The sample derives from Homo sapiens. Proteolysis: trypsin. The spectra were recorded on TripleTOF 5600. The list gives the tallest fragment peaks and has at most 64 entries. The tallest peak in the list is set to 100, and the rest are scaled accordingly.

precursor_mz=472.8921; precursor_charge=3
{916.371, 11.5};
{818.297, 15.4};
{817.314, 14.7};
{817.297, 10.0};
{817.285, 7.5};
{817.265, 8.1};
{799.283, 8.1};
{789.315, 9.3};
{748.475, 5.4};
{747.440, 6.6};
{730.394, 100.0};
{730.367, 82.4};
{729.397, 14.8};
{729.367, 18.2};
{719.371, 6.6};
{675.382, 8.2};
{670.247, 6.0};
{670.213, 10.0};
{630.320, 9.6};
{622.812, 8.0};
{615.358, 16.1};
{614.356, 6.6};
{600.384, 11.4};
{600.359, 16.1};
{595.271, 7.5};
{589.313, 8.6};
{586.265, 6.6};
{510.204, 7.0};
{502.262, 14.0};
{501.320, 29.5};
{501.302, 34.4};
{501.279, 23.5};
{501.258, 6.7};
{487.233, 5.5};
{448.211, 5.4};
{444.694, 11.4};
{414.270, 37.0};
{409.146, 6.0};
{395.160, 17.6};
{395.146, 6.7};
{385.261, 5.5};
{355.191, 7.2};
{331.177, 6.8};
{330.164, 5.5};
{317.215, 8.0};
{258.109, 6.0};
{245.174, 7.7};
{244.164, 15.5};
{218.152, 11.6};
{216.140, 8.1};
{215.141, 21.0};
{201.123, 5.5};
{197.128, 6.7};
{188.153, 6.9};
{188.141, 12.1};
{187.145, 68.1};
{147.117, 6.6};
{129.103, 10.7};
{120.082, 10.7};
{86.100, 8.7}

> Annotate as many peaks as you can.
218.15 [y_2+ +AK] | 317.22 [y_3+ +V] | 414.27 [y_4+ +P] | 501.30 [y_5+ +S] | 747.44 [y_7+ +FV] | 622.81 [y_11++] | 510.20 [b_5+] | 670.21 [b_6+ +C[+57.0215]] | 817.30 [b_7+ +F] | 409.15 [b_7++] | 916.37 [b_8+ +V] | 129.10 [y_1-H2O+] | 201.12 [y_2-NH3+] | 799.28 [b_7-H2O+] | 120.08 [imm F]

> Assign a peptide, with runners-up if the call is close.
#1 GDAHEC[+57.0215]FVSPVAK (almost certain)

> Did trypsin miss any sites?
No site was missed.

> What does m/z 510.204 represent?
The m/z 510.204 peak is b_5+, meaning the first 5 residues (GDAHE), charge 1+.